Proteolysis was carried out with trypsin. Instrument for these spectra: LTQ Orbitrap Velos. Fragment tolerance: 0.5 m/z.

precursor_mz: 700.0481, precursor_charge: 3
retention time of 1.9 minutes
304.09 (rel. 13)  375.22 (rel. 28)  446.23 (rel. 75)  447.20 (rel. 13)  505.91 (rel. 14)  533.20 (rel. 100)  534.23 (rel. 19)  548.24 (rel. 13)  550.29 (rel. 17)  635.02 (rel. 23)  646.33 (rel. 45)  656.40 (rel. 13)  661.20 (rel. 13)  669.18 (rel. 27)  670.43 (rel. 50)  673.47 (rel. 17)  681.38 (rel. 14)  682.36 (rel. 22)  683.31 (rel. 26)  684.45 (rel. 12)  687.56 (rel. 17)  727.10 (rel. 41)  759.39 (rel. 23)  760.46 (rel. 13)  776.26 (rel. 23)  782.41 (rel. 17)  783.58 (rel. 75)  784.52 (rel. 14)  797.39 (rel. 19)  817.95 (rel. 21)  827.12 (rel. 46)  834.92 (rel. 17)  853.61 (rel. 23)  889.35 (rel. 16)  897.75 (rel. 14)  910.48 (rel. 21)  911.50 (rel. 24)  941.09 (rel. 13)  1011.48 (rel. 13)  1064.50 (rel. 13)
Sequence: (+26)-VLESLTGALTADAALLSAAER (75%)
Annotation:
304.09: y2
375.22: y3
446.23: y4
447.20: y4 iso1
533.20: y5
534.23: y5 iso1
550.29: b5-H2O
635.02: b13²⁺
646.33: y6
670.43: b14²⁺
727.10: b15²⁺
759.39: y7
760.46: y7 iso1
783.58: b16²⁺
797.39: b8
817.95: b17-H2O²⁺
827.12: b17²⁺
853.61: b18-H2O²⁺
910.48: b9
1011.48: b10